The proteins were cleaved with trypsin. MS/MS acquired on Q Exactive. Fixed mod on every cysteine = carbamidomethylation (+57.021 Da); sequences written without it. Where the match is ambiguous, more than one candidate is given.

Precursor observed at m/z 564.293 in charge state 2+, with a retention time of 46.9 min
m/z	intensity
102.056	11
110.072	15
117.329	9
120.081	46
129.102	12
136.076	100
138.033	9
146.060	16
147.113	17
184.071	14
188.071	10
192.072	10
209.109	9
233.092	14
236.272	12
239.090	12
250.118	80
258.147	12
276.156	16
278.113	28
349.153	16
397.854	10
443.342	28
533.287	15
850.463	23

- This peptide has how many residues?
  The peptide is 10 residues long.

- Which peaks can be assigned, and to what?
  [(147.113, "y1"), (276.156, "y2"), (533.287, "y5"), (850.463, "y8"), (278.113, "b2"), (349.153, "b3"), (129.102, "y1-H2O"), (258.147, "y2-H2O"), (250.118, "a2"), (102.056, "imm(E)"), (120.081, "imm(F)"), (136.076, "imm(Y)")]

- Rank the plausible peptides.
  NYAVFGSIEK, probability 0.99

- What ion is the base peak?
  The ion observed at m/z 136.076 is imm(Y). It represents the immonium ion of tyrosine.

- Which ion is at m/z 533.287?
  You are looking at y5 at m/z 533.287, which corresponds to the last 5 residues (GSIEK), charge 1+.

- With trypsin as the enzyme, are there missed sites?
  Count: 0.

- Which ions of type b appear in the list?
  b2 and b3.